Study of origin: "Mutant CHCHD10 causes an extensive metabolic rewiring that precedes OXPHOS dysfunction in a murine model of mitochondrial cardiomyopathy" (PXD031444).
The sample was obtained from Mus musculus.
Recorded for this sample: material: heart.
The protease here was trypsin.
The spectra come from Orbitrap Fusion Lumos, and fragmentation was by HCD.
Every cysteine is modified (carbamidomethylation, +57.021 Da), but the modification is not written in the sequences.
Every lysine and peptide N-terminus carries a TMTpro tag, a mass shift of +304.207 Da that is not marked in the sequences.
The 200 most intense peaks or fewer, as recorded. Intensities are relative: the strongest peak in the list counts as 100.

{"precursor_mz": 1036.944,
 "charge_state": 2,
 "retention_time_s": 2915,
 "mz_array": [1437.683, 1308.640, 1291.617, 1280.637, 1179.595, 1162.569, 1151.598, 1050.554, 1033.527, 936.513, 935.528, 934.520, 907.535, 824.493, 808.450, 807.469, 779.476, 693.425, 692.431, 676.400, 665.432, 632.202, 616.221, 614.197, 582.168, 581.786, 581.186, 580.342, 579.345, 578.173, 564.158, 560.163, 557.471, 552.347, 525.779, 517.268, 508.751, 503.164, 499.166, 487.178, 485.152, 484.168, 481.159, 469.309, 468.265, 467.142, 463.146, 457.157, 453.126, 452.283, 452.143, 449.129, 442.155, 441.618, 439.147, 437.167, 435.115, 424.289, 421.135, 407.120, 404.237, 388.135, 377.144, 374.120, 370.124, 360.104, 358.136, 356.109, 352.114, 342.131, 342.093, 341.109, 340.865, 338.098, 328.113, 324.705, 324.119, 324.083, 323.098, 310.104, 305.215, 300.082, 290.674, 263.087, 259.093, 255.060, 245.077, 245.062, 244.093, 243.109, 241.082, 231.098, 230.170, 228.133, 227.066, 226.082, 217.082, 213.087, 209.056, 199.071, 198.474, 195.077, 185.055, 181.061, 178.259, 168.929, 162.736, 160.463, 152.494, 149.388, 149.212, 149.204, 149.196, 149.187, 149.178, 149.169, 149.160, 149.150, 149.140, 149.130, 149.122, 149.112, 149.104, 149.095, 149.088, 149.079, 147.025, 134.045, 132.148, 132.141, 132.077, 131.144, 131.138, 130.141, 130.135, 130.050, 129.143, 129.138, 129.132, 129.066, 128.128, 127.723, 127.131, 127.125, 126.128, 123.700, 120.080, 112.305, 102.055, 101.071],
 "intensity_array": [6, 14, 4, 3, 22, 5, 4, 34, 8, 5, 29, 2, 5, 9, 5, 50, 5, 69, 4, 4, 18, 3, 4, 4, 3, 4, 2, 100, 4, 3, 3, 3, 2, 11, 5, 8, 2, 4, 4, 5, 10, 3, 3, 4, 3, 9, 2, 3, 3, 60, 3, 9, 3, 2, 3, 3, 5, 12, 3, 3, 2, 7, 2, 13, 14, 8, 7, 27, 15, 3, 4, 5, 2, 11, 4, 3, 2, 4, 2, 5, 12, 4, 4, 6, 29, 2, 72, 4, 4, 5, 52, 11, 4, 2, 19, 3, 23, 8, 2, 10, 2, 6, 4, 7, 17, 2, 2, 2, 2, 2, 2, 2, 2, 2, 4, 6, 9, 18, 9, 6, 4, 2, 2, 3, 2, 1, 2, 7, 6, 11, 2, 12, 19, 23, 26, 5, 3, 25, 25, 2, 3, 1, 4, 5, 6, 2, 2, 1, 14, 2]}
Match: FQINQDEEEEEDED
Estimated confidence: 0.99
Formula: C79[13C]7H126N18[15N]2O39
Calculated monoisotopic mass: 2071.8667 Da
Bonds covered: 10 of 13
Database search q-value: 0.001
Source protein: Large ribosomal subunit protein eL22 (Rpl22, P67984)
Organism: Mus musculus
Stretches of unproven order: E10-D12, E13-D14
Peak identities:
b2 580.342
y2-H2O 245.077
b3 693.425
b1 452.283
internal-EE-H2O 241.082
b4 807.469
b6 1050.554
internal-EE 259.093
b5 935.528
internal-DEE-H2O 356.109
tag reporter 130.135
tag reporter 129.132
tag reporter 129.138
tag reporter 130.141
b7 1179.595
tag reporter 131.138
a3 665.432
b8 1308.640
internal-EEE-H2O 370.124
immonium E 102.055
internal-DEE 374.120
whole tag 305.215
a1 424.289
tag reporter 131.144
a2 552.347
tag reporter 132.141
internal-EE-CO 231.098
y3-H2O 360.104
b6-NH3 1033.527
internal-NQD 358.136
internal-EEE 388.135
y2 263.087
b9 1437.683
tag reporter 132.148
tag reporter 126.128
b7-NH3 1162.569
internal-NQDE 487.178
internal-NQ 243.109
a4 779.476
tag reporter 127.125
a5 907.535
b3-NH3 676.400
internal-QD 244.093
internal-DEEE 503.164
b8-NH3 1291.617
a7 1151.598
tag reporter 127.131
a8 1280.637
tag reporter 129.143
tag reporter 128.128
internal-IN 228.133
immonium Q 101.071
immonium F 120.080